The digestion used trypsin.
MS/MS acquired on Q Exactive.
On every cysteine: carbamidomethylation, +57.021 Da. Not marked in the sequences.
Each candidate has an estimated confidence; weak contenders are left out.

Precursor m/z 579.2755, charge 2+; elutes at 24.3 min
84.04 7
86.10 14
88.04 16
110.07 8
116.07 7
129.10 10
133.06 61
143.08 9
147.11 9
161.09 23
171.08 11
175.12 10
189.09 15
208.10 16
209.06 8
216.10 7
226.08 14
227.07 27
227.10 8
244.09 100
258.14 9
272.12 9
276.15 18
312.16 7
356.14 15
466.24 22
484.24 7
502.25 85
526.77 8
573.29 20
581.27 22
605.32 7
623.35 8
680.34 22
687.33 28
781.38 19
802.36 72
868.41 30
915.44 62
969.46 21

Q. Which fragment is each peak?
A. {"175.12": "y(1)+", "466.24": "y(3)+", "581.27": "y(4)+", "680.34": "y(5)+", "781.38": "y(6)+", "868.41": "y(7)+", "969.46": "y(8)+", "189.09": "b(2)+", "171.08": "b(2)-H2O+", "272.12": "b(3)-H2O+", "161.09": "a(2)+", "84.04": "immonium Q-NH3", "88.04": "immonium D"}

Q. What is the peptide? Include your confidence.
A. TSTSTVDYQR (confidence 0.99)